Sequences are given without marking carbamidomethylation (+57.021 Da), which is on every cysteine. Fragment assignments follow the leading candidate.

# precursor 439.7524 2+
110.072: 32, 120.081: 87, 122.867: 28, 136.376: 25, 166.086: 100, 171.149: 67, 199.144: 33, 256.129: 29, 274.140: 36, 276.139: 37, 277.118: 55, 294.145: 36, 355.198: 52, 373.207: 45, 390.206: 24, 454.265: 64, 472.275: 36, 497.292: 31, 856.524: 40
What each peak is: imm(F) = 120.081, y(1) = 166.086, a(2) = 171.149, b(2) = 199.144, VSS-H2O internal = 256.129, VSS internal = 274.140, y(2)-NH3 = 277.118, y(2) = 294.145, b(4)-H2O = 355.198, b(4) = 373.207, y(3)-NH3 = 390.206, b(5)-H2O = 454.265, b(5) = 472.275
Top candidate: VVSSVLQF, probability 0.99
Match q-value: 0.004 | Termini: one end was not made by the enzyme

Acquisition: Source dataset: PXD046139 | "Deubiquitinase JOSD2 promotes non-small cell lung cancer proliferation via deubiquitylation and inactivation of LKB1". Sample organism: Homo sapiens. The sample: material: cell lysate affinity pull-down. Digestion: trypsin. Run on Q Exactive Plus, fragmented with HCD.